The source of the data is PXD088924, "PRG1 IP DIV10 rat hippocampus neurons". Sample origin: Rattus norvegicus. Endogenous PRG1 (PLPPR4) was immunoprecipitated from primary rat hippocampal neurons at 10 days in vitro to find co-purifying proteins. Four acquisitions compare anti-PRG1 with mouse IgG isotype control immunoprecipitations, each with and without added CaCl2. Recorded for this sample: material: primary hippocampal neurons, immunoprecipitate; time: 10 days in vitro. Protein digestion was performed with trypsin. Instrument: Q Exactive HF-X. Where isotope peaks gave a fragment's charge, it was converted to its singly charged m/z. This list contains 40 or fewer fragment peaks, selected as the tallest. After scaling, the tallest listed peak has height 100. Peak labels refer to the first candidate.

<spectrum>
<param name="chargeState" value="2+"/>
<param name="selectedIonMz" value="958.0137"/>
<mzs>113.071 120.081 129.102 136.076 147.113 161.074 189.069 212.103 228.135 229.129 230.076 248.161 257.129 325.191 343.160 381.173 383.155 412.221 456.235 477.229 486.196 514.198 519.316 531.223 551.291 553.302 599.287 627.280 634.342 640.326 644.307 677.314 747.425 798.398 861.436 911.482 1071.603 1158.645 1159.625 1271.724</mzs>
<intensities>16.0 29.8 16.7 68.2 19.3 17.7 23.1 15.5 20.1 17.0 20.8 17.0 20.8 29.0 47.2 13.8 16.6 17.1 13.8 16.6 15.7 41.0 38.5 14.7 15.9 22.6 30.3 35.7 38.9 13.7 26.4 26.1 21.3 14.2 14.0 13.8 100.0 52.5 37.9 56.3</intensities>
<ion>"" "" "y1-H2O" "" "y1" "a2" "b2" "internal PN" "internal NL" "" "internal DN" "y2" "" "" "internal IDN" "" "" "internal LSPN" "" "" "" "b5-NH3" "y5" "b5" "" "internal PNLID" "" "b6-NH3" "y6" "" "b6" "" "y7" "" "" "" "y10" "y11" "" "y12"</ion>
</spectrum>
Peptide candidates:
1. GMIDNLLSPNLIDSALTK [high]
Mods: none
Monoisotopic mass: 1914.0132 Da
Explained intensity: 61%
Cleavages seen: 10 of 17
Protein's organism: Rattus norvegicus
Precursor neutral mass: 1914.013 Da
Residues whose order the peaks leave open: G1-M2, I3-N5, P9-L11, S14-L16